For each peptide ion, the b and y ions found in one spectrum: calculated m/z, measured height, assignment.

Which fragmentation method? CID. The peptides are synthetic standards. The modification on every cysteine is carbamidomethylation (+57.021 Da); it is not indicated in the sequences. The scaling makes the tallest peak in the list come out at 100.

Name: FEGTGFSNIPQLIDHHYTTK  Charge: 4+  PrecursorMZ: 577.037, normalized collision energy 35
(175.108 : 1) "y3++"
(217.115 : 1) "y5+++"
(248.160 : 1) "y2"
(256.639 : 1) "y4++"
(262.801 : 1) "y6+++"
(277.118 : 4) "b2"
(301.144 : 1) "y7+++"
(325.169 : 1) "y5++"
(334.140 : 1) "b3"
(376.533 : 1) "y9+++"
(393.698 : 1) "y6++"
(419.219 : 1) "y10+++"
(435.187 : 1) "b4"
(451.570 : 21) "y11+++"
(489.265 : 1) "y12+++"
(492.209 : 1) "b5"
(507.754 : 1) "y8++"
(512.271 : 1) "y4"
(527.279 : 1) "y13+++"
(556.290 : 3) "y14+++"
(564.296 : 2) "y9++"
(598.625 : 1) "b16+++"
(605.313 : 1) "y15+++"
(624.320 : 1) "y16+++"
(628.325 : 2) "y10++"
(639.277 : 2) "b6"
(649.330 : 1) "y5"
(652.979 : 1) "b17+++"
(658.002 : 1) "y17+++"
(676.852 : 100) "y11++"
(677.009 : 100) "y18+++"
(686.662 : 1) "b18+++"
(720.345 : 1) "b19+++"
(726.309 : 2) "b7"
(733.394 : 3) "y12++"
(786.389 : 1) "y6"
(790.415 : 4) "y13++"
(833.931 : 4) "y14++"
(840.352 : 10) "b8"
(897.434 : 1) "b16++"
(901.416 : 1) "y7"
(907.465 : 1) "y15++"
(953.436 : 2) "b9"
(986.500 : 1) "y17++"
(1014.500 : 1) "y8"
(1029.489 : 1) "b18++"
(1050.489 : 1) "b10"
(1127.584 : 1) "y9"
(1178.548 : 1) "b11"
(1255.643 : 1) "y10"
(1291.632 : 1) "b12"
(1352.696 : 1) "y11"

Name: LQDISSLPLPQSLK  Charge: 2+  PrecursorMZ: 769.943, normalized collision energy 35
(242.150 : 3) "b2"
(260.197 : 1) "y2"
(347.229 : 2) "y3"
(357.177 : 9) "b3"
(448.284 : 1) "y8++"
(470.261 : 7) "b4"
(475.287 : 1) "y4"
(535.316 : 1) "y10++"
(557.293 : 3) "b5"
(572.340 : 29) "y5"
(591.858 : 1) "y11++"
(644.325 : 5) "b6"
(649.372 : 1) "y12++"
(685.424 : 2) "y6"
(713.401 : 2) "y13++"
(757.409 : 23) "b7"
(782.477 : 100) "y7"
(854.462 : 1) "b8"
(895.561 : 13) "y8"
(967.546 : 10) "b9"
(982.593 : 17) "y9"
(1064.599 : 1) "b10"
(1069.625 : 35) "y10"
(1182.709 : 5) "y11"
(1192.657 : 3) "b11"
(1279.689 : 1) "b12"
(1297.736 : 15) "y12"
(1392.773 : 4) "b13"
(1425.795 : 1) "y13"

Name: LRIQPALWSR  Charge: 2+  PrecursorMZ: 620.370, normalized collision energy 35
(175.119 : 2) "y1"
(262.151 : 4) "y2"
(270.192 : 14) "b2"
(304.698 : 1) "b5++"
(340.216 : 1) "b6++"
(365.206 : 2) "y6++"
(383.277 : 8) "b3"
(396.758 : 3) "b7++"
(429.235 : 1) "y7++"
(448.230 : 11) "y3"
(485.777 : 1) "y8++"
(489.798 : 6) "b8++"
(511.335 : 26) "b4"
(533.314 : 2) "b9++"
(561.314 : 6) "y4"
(563.828 : 9) "y9++"
(608.388 : 1) "b5"
(632.352 : 4) "y5"
(679.425 : 13) "b6"
(729.404 : 100) "y6"
(792.509 : 49) "b7"
(857.463 : 28) "y7"
(970.547 : 71) "y8"
(978.588 : 24) "b8"
(1065.620 : 20) "b9"

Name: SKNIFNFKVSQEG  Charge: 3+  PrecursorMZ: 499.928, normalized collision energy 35
(205.082 : 6) "y2"
(216.134 : 2) "b2"
(222.134 : 1) "b4++"
(295.668 : 14) "b5++"
(324.172 : 1) "y6++"
(330.177 : 3) "b3"
(333.140 : 4) "y3"
(352.690 : 11) "b6++"
(397.706 : 5) "y7++"
(420.173 : 8) "y4"
(426.224 : 23) "b7++"
(443.261 : 12) "b4"
(454.727 : 7) "y8++"
(490.272 : 21) "b8++"
(519.241 : 9) "y5"
(528.261 : 2) "y9++"
(539.806 : 17) "b9++"
(583.322 : 21) "b10++"
(590.330 : 12) "b5"
(641.825 : 4) "y11++"
(647.336 : 97) "y6"
(647.351 : 97) "b11++"
(704.373 : 10) "b6"
(711.872 : 100) "b12++"
(794.404 : 4) "y7"
(851.441 : 6) "b7"
(908.447 : 5) "y8"
(979.536 : 1) "b8"

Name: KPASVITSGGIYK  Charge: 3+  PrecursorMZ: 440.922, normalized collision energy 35
(147.113 : 2) "y1"
(149.100 : 1) "b3++"
(192.616 : 1) "b4++"
(212.134 : 1) "y3++"
(226.155 : 1) "b2"
(240.644 : 1) "y4++"
(242.150 : 1) "b5++"
(269.155 : 2) "y5++"
(297.192 : 1) "b3"
(298.692 : 30) "b6++"
(310.176 : 5) "y2"
(312.671 : 34) "y6++"
(349.216 : 59) "b7++"
(384.224 : 15) "b4"
(392.732 : 19) "b8++"
(419.737 : 10) "y8++"
(423.260 : 17) "y3"
(469.271 : 2) "y9++"
(480.282 : 18) "y4"
(483.293 : 100) "b5"
(506.295 : 5) "b11++"
(512.787 : 1) "y10++"
(537.303 : 61) "y5"
(548.306 : 1) "y11++"
(587.827 : 26) "b12++"
(596.377 : 64) "b6"
(596.832 : 64) "y12++"
(624.335 : 61) "y6"
(697.424 : 13) "b7"
(725.383 : 92) "y7"
(784.456 : 1) "b8"
(838.467 : 1) "y8"
(841.478 : 1) "b9"
(898.499 : 1) "b10"
(1011.583 : 1) "b11"

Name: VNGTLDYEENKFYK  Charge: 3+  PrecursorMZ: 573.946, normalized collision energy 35
(214.119 : 6) "b2"
(229.126 : 1) "y3++"
(271.140 : 1) "b3"
(293.173 : 1) "y4++"
(310.176 : 1) "y2"
(372.188 : 1) "b4"
(414.716 : 1) "y6++"
(457.245 : 1) "y3"
(479.237 : 1) "y7++"
(485.272 : 1) "b5"
(560.769 : 13) "y8++"
(585.340 : 1) "y4"
(600.299 : 1) "b6"
(618.283 : 15) "y9++"
(632.296 : 1) "b11++"
(674.825 : 48) "y10++"
(699.382 : 1) "y5"
(705.830 : 1) "b12++"
(725.348 : 9) "y11++"
(753.859 : 100) "y12++"
(763.362 : 1) "b7"
(787.362 : 2) "b13++"
(810.881 : 41) "y13++"
(828.425 : 1) "y6"
(892.405 : 1) "b8"
(957.468 : 1) "y7"
(1021.447 : 1) "b9"
(1120.531 : 1) "y8"
(1135.490 : 1) "b10"
(1235.558 : 1) "y9"
(1348.642 : 1) "y10"
(1449.690 : 1) "y11"